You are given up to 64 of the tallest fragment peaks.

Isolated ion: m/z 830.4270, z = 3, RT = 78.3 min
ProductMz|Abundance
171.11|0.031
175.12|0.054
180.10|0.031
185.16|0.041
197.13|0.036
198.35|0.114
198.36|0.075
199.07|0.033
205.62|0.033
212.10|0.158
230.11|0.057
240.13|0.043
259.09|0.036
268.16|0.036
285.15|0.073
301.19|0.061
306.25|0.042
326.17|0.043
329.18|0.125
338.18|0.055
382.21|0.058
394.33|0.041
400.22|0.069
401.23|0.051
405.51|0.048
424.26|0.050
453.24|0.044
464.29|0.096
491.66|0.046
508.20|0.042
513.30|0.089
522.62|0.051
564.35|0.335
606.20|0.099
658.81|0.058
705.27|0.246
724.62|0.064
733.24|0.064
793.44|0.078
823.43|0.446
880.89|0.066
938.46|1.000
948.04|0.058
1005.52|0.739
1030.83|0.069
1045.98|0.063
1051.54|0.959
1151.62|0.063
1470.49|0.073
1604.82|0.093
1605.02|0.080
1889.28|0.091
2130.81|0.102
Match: ASAVALMDQPAVNAVIDGSDIIYR (prob. 90%)
Modified residues: none
Molecular formula: C108H177N29O36S
Theoretical neutral mass: 2488.2632 Da
Precursor error: -1.6 ppm
Cleavages seen: 10 of 23
Protein match: Dihydrolipoyllysine-residue succinyltransferase component of 2-oxoglutarate dehydrogenase complex, mitochondrial (A0A3Q0KJW2)
Species: Schistosoma mansoni
Order not shown by the fragments: A1-A3, M7-V15, G18-D20
Peak labels: 171.11: int(AV), 175.12: y1, 212.10: b3-H2O, 230.11: b3, 268.16: int(PAV), 285.15: int(AVN), 301.19: a4, 329.18: b4, 338.18: y2, 382.21: b5-H2O, 400.22: b5, 453.24: int(PAVNA), 513.30: b6, 564.35: y4, 823.43: y7, 938.46: y8, 1051.54: y9

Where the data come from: Organism: Schistosoma mansoni. The sample: material: esophageal fragment of adult worm; time: adult, 45 days after mouse infection. Digestion of the proteins employed trypsin. Note that the instrument was Q Exactive HF.